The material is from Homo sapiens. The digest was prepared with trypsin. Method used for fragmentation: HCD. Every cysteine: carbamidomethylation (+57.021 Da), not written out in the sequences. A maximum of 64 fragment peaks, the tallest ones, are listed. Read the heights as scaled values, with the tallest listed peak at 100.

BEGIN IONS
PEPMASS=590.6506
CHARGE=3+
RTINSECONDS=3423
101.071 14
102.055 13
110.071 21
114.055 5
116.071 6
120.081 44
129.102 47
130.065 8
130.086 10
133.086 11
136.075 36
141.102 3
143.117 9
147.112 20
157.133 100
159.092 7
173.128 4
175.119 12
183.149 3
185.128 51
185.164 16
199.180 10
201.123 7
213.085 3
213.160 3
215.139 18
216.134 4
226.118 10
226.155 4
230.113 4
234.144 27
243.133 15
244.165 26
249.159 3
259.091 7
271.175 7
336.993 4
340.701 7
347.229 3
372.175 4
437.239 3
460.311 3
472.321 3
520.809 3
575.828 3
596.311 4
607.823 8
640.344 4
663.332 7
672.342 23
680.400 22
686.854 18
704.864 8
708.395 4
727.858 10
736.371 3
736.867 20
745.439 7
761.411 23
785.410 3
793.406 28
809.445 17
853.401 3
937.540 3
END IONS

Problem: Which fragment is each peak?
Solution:
  102.06 imm E
  129.10 y1-H2O
  130.09 y1-NH3
  136.08 imm Y
  147.11 y1
  157.13 a2
  173.13 int LS-CO
  185.13 b2
  201.12 int LS
  215.14 int LE-CO
  216.13 y2-H2O
  234.14 y2
  243.13 int LE
  259.09 int EE
  347.23 y3
  372.18 int LEE
  460.31 y4
  575.83 y10-CH4SO++
  607.82 y10++
  640.34 y11-CH4SO++
  663.33 y11-H2O++
  672.34 y11++
  704.86 y12-CH4SO++
  708.40 y6
  727.86 y12-H2O++
  736.87 y12++
  745.44 y7-CH4SO
  761.41 y13-CH4SO++
  793.41 y13++
  809.45 y7
  937.54 y8

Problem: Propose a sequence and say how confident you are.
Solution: {"ALLEEYNKTTM(+15.99)LLSK": "99%"}

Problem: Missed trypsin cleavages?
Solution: 1 in total, after K8.

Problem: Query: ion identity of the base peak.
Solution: m/z 157.133 is a2: the first 2 residues (AL), charge 1+, minus CO.

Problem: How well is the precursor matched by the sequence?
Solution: By calculation the m/z is 590.6500, which means an error of +1.1 ppm.